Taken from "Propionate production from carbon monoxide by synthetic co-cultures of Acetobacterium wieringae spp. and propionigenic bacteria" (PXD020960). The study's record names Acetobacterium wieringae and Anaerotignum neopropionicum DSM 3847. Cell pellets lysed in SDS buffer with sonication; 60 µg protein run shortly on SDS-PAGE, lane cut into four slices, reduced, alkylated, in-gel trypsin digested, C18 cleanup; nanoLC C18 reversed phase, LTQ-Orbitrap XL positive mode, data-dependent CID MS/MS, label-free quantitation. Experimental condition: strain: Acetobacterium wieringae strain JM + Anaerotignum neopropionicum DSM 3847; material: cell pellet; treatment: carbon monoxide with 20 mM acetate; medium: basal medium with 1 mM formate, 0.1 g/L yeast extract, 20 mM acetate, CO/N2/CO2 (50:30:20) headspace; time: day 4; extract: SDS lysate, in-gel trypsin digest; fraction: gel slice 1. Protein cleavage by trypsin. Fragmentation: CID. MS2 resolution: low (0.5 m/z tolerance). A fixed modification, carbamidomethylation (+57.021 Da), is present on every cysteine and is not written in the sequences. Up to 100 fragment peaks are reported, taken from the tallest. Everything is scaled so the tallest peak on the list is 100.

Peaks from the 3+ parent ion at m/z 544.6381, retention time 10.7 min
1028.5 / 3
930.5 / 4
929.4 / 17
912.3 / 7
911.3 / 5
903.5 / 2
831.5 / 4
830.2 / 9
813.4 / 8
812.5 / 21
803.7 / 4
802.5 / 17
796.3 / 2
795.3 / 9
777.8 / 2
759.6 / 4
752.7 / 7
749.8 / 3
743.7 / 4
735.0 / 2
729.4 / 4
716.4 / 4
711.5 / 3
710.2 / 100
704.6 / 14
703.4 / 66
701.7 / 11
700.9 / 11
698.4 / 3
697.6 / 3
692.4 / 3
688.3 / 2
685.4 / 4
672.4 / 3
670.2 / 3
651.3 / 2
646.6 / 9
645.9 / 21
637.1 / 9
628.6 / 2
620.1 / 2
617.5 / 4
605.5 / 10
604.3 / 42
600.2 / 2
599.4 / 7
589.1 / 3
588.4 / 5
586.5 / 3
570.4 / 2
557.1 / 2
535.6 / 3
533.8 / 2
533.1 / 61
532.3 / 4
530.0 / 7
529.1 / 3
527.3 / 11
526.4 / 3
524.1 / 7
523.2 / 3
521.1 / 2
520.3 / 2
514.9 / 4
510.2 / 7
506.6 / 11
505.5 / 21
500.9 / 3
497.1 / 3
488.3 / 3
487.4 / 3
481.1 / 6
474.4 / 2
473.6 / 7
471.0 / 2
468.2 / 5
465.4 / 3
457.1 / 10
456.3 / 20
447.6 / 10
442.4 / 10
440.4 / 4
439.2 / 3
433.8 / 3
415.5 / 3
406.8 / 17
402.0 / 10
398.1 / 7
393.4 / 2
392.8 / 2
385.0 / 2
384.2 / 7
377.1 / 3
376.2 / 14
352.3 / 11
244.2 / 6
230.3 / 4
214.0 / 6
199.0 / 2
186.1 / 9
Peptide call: NVKDTNGTVVVETKK [high]
Theoretical neutral mass: 1630.8890 Da
Error: +2.1 ppm
Share of listed intensity explained: 53%
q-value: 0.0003
Taxon: Acetobacterium wieringae
Stretches of unproven order: N1-V2, D4-N6, V11-E12, T13-K15
Fragment annotation:
- a2, 186.1
- b2, 214.0
- y6++, 352.3
- y3, 376.2
- y3 iso1, 377.1
- y7++, 402.0
- b8-H2O++, 406.8
- b9-H2O++, 456.3
- y5, 604.3
- y5 iso1, 605.5
- y12++, 645.9
- b6, 672.4
- y13-H2O++, 700.9
- y6, 703.4
- y6 iso1, 704.6
- y13++, 710.2
- b7, 729.4
- y7, 802.5
- y7 iso1, 803.7
- b8-H2O, 812.5
- b8-H2O iso1, 813.4
- b8, 830.2
- y8, 903.5
- b9, 929.4
- b9 iso1, 930.5
- b10, 1028.5